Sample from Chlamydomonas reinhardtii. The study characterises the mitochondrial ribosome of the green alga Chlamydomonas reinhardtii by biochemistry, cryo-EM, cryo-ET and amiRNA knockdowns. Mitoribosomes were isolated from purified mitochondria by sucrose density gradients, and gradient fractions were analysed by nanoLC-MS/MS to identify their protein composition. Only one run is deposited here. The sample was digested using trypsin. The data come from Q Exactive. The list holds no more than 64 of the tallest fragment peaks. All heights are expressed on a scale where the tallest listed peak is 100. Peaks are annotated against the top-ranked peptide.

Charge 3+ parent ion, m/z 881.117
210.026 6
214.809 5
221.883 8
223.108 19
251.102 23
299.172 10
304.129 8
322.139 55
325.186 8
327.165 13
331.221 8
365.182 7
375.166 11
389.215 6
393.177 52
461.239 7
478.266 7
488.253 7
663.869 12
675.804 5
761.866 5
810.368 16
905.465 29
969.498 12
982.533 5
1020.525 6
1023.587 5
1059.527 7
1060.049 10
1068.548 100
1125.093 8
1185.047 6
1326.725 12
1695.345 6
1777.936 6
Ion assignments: 331.221 is y2 +RR; 1326.725 is y12; 663.869 is y12²⁺; 905.465 is y17²⁺; 969.498 is y19²⁺ +GA; 1068.548 is y21²⁺ +PT; 1125.093 is y22²⁺ +L; 251.102 is b2 +SY; 322.139 is b3 +A; 393.177 is b4 +A; 1059.527 is y21-H2O²⁺; 304.129 is b3-H2O; 375.166 is b4-H2O; 488.253 is b5-H2O; 223.108 is a2; 365.182 is a4; 299.172 is int NLA; 327.165 is int PTGA
Plausible peptides:
1. SYAALPTGAPSPSDAPVNLAFGPERR	high, 90%
Mods: none; Molecular formula: C117H181N33O37; Calculated mass: 2640.3296 Da; Matched intensity: 77%; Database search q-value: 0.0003; From protein: Small ribosomal subunit protein uS10 domain-containing protein (CHLRE_24g755297v5, A0A2K3CN25); Species: Chlamydomonas reinhardtii; Precursor neutral mass: 2640.329 Da; Residues whose order the peaks leave open: S1-Y2, P6-T7, G8-A9, P10-D14, A15-E24